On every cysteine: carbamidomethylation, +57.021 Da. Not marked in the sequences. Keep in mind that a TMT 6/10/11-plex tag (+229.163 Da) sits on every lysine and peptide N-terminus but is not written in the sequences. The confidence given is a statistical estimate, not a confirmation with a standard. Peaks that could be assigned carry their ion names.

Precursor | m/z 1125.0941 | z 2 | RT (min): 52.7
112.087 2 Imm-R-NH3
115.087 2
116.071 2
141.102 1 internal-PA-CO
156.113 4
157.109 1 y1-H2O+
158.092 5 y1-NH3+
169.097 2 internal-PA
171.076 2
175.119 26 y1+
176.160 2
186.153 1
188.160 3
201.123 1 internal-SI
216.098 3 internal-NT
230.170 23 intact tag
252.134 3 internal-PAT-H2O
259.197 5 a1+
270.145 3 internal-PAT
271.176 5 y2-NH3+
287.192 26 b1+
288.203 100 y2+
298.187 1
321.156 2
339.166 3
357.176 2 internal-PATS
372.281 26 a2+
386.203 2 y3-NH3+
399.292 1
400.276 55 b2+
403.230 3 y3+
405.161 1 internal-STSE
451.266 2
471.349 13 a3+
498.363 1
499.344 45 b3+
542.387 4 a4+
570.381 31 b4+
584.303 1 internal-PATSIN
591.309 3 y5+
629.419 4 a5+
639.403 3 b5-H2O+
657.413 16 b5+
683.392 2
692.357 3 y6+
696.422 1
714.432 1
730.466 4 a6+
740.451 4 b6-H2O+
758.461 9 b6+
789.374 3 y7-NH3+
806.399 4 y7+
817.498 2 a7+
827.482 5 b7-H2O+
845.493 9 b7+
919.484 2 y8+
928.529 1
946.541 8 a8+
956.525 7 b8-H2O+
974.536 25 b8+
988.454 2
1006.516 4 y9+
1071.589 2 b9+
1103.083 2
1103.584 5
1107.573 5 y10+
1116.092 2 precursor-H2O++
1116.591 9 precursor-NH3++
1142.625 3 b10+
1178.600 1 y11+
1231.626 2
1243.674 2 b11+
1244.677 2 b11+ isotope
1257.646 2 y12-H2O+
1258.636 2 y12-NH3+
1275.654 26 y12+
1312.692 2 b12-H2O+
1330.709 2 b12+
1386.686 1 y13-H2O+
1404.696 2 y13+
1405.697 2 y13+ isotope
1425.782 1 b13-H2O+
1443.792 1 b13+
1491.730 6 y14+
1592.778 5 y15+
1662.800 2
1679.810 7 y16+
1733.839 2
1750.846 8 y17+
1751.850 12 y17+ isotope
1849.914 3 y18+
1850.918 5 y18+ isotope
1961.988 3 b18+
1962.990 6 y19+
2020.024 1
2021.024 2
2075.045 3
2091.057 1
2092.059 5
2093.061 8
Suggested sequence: GLVASTSEPATSINTSTDLR
Certainty: secure
Molecular formula: C91[13C]4H162N25[15N]O36
Calculated monoisotopic mass: 2248.1750 Da
Backbone bonds with an ion: 18 of 19
Protein: Photosystem II extrinsic protein O (psbO, P11472)
Residues the ladder does not order: S16-T17

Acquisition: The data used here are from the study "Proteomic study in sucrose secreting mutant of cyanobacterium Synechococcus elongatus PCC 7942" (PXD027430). The material is from Synechococcus elongatus PCC 7942 = FACHB-805. Conditions of this sample: strain: PCC 7942. Digestion of the proteins employed trypsin. Source instrument: Q Exactive HF.